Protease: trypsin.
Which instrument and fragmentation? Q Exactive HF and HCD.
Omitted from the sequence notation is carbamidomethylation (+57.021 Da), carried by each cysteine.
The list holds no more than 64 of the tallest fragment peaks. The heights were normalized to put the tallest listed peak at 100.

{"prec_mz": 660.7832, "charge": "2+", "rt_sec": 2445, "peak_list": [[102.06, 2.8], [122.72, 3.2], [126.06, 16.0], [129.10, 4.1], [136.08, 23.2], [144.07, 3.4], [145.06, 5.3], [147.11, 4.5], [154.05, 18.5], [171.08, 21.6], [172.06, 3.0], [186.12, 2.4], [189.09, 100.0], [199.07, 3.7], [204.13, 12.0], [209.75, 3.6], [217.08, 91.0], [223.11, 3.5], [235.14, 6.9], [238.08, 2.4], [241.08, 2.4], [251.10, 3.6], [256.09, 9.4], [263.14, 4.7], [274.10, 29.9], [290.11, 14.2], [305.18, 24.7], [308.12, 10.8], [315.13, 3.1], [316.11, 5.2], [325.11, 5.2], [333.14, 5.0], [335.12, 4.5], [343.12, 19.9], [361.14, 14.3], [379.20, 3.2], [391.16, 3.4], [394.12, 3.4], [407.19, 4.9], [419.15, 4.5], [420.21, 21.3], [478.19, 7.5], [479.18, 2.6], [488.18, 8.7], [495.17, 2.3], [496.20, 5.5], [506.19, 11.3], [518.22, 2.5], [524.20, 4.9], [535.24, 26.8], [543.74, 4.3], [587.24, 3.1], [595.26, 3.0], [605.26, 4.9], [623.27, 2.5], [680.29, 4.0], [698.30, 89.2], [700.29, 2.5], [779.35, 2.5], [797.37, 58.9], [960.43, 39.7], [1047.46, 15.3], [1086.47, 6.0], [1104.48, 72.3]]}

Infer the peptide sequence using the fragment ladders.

For the precursor at m/z 660.7832 in charge state 2+, the neutral mass is 1319.552 Da.

Reading from the C-terminal end, the y series starts at water plus a proton (19.018):
y1 147.11: +128.09 = K
y2 204.13: +57.02 = G
y3 305.18: +101.05 = T
y4 420.21: +115.03 = D
y5 535.24: +115.03 = D
y6 698.30: +163.06 = Y
y7 797.37: +99.07 = V
y8 960.43: +163.06 = Y
y9 1047.46: +87.03 = S
y10 1104.48: +57.02 = G
Remaining mass between the last y ion and MH+: 216.08 = a gap that could be D + T, or E + S

b ions: N-terminus first, starting mass one proton (1.007):
b2 217.08: +216.07 = a gap that could be D + T, or E + S
b3 274.10: +57.02 = G
b4 361.14: +87.04 = S
b5 524.20: +163.06 = Y
b6 623.27: +99.07 = V

The steps fix <gap 216.07>GSYVYDDTGK, where a mass stands for residues that they leave open.

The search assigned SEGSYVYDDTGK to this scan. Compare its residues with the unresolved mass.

- SE: calculated 216.075, observed 216.07
Total: 1319.552 Da calculated, 1319.552 Da from the precursor.

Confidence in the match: very high, 99%
Annotation:
m/z 102.06: Imm-E
m/z 129.10: y1-H2O
m/z 136.08: Imm-Y
m/z 145.06: int GS
m/z 147.11: y1
m/z 186.12: y2-H2O
m/z 189.09: a2
m/z 199.07: b2-H2O
m/z 204.13: y2
m/z 217.08: b2
m/z 223.11: int SY-CO
m/z 235.14: int YV-CO
m/z 251.10: int SY
m/z 256.09: b3-H2O
m/z 263.14: int YV
m/z 274.10: b3
m/z 290.11: int GSY-H2O
m/z 305.18: y3
m/z 308.12: int GSY
m/z 333.14: a4
m/z 343.12: b4-H2O
m/z 361.14: b4
m/z 394.12: int YDD
m/z 407.19: int GSYV
m/z 420.21: y4
m/z 495.17: int YDDT
m/z 496.20: a5
m/z 506.19: b5-H2O
m/z 524.20: b5
m/z 535.24: y5
m/z 543.74: y10-H2O++
m/z 605.26: b6-H2O
m/z 623.27: b6
m/z 680.29: y6-H2O
m/z 698.30: y6
m/z 797.37: y7
m/z 960.43: y8
m/z 1047.46: y9
m/z 1086.47: y10-H2O
m/z 1104.48: y10